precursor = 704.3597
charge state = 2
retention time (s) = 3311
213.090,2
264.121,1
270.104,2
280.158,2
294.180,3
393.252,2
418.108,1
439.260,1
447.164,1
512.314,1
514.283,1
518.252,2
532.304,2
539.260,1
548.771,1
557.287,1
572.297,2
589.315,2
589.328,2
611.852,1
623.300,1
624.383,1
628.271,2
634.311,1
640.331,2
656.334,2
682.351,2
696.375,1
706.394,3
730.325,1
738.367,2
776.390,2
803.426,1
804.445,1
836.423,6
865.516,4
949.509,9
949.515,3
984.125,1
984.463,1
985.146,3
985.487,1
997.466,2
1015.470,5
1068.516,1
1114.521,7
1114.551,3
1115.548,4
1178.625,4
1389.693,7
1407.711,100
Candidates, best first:
  ETLDLGRDDVFK (near certain, 99%)
Elemental formula: C61H98N16O22 | Precursor error: +0.5 ppm | Cleavages seen: 6 of 11 | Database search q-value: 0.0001 | Stretches of unproven order: E1-T2, L3-D4, G6-R7, F11-K12
Explained peaks: precursor (1407.711), y8 (949.509), y7 (836.423), b9 (1015.470), y2 (294.180), b10 (1114.551), y10 2+ (589.315), b5 (572.297), y3 (393.252), b2-H2O (213.090), b9-H2O (997.466), b10-H2O 2+ (548.771), y5 (623.300)

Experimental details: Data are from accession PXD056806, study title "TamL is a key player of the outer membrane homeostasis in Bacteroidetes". This sample is of Flavobacterium johnsoniae origin. Protein cleavage by trypsin. Acquired on timsTOF Pro.